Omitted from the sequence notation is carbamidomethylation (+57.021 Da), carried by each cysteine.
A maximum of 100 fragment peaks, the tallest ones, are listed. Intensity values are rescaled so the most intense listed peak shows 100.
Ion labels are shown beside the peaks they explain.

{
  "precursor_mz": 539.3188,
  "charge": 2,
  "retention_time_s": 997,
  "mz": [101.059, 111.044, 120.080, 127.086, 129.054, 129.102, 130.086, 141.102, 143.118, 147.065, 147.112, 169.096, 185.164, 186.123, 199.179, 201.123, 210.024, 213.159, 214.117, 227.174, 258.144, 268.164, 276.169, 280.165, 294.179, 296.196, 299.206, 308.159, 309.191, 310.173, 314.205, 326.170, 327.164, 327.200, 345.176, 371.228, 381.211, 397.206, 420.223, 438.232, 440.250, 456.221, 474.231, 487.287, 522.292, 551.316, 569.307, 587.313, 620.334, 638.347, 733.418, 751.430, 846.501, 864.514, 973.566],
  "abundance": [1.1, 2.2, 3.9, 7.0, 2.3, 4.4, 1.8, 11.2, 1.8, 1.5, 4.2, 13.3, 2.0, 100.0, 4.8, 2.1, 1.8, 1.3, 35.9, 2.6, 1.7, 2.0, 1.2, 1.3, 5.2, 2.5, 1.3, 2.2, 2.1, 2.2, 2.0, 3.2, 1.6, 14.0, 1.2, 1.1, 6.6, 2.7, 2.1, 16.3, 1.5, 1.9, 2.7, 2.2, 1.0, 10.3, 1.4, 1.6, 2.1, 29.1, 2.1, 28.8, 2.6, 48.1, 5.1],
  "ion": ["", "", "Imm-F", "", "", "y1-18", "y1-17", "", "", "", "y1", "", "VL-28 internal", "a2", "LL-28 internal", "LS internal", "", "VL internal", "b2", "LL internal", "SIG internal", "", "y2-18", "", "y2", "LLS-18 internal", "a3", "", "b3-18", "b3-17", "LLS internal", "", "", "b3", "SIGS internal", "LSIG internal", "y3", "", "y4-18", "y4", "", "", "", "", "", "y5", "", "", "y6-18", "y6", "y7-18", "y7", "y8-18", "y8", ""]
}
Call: NVLLSIGSFK
Assignment confidence: high
Other possibilities: nothing close
PTMs: none
Chemical formula: C50H84N12O14
Calculated monoisotopic mass: 1076.6230 Da
Precursor mass error: +0.0 ppm
Explained intensity: 83%
Backbone bonds with an ion: 8 of 9
Protein match: Multifunctional protein pyr1-3 (pyr1-3, P20054)
Location: 1330-1339
Protein's organism: Dictyostelium discoideum
Order not fixed by the main ion series: N1-V2

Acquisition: The study covers Dictyostelium discoideum and Salmonella enterica subsp. enterica serovar Typhimurium str. 14028S. enzyme=trypsin. Which instrument and fragmentation? Q Exactive and HCD.